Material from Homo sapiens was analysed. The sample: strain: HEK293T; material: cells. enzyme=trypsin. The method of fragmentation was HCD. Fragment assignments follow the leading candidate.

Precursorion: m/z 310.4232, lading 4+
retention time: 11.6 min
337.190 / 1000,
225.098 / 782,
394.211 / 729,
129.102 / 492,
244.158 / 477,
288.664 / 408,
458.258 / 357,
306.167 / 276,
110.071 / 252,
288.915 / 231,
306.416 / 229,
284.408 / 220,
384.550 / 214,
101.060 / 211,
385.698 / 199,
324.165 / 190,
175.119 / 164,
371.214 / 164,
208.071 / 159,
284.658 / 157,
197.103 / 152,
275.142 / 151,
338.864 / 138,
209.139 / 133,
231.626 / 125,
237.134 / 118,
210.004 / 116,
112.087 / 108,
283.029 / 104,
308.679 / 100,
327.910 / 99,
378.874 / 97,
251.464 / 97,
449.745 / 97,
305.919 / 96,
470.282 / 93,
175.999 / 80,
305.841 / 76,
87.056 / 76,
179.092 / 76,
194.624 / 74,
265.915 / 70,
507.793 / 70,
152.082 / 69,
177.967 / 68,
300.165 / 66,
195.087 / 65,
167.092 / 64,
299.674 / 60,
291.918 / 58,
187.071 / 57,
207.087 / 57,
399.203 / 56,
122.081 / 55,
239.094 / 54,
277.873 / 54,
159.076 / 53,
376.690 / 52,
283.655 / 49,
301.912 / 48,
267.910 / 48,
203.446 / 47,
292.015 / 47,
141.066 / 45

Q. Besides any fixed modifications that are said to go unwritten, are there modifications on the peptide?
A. None to report.

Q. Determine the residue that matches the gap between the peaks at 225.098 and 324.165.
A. They sit 99.067 apart, and that matches valine (V) (residue mass 99.068).

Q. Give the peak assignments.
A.
- 175.119: y1
- 194.624: y3^2
- 244.158: y4^2
- 308.679: y5^2
- 337.190: y6^2
- 394.211: y7^2
- 458.258: y8^2
- 305.841: y8^3
- 507.793: y9^2
- 338.864: y9^3
- 384.550: y10^3
- 288.664: y10^4
- 225.098: b2
- 324.165: b3
- 283.655: b5^2
- 376.690: b7^2
- 251.464: b7^3
- 371.214: y3-NH3
- 470.282: y4-NH3
- 299.674: y5-H2O^2
- 300.165: y5-NH3^2
- 385.698: y7-NH3^2
- 449.745: y8-NH3^2
- 207.087: b2-H2O
- 275.142: b5-NH3^2
- 197.103: a2
- 305.919: prec-H2O^4
- 306.167: prec-NH3^4
- 159.076: int. GE-CO
- 187.071: int. GE
- 209.139: int. HV-CO
- 237.134: int. HV
- 87.056: imm. N
- 110.071: imm. H
- 112.087: imm. R-NH3
- 288.915: y10^4 13C
- 306.416: prec-NH3^4 13C

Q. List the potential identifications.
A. SHVKNGEVGRR
How sure: 99%